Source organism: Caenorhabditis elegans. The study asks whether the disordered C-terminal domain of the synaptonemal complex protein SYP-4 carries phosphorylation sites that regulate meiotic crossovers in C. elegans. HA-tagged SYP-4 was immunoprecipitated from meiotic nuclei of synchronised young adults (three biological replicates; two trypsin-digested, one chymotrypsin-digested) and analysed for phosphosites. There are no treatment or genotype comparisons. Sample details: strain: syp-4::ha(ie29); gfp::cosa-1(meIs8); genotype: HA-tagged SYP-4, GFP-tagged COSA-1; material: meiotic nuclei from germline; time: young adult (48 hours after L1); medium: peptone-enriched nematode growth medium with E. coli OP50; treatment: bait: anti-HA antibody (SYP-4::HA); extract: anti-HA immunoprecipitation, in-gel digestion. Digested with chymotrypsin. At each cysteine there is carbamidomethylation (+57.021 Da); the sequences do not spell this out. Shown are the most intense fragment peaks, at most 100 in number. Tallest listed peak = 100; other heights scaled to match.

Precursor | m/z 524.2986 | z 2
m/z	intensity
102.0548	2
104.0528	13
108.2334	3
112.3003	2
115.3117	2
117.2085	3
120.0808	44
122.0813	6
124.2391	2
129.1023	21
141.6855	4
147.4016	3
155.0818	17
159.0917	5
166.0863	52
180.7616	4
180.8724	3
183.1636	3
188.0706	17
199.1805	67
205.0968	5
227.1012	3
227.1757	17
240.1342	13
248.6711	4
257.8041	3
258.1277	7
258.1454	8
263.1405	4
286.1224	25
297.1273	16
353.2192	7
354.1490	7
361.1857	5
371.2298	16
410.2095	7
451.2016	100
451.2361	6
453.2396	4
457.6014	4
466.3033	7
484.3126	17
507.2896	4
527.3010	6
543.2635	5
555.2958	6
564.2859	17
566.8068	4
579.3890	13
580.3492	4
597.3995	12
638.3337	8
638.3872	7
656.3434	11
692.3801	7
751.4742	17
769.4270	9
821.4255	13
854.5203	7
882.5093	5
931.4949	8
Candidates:
* LLEKLPGMF: high
Formula: C50H82N10O12S; Monoisotopic mass: 1046.5834 Da; Mass error: -0.8 ppm; Explained intensity: 72%; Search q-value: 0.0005; Protein match: T-complex protein 1 subunit beta (cct-2, P47207); Protein positions: 213-221; Species: Caenorhabditis elegans; Residues whose order the peaks leave open: none
Annotated peaks: imm. E at 102.0548, imm. M at 104.0528, imm. F at 120.0808, internal PG at 155.0818, y1+ at 166.0863, a2+ at 199.1805, b2+ at 227.1757, internal EK-H2O at 240.1342, internal EK at 258.1454, internal PGM at 286.1224, y2+ at 297.1273, internal LEK-H2O at 353.2192, y3+ at 354.1490, internal LEK at 371.2298, y4+ at 451.2016, b4-H2O+ at 466.3033, b4+ at 484.3126, y5+ at 564.2859, b5-H2O+ at 579.3890, b5+ at 597.3995, y6+ at 692.3801, b7+ at 751.4742, y7+ at 821.4255, a8+ at 854.5203, b8+ at 882.5093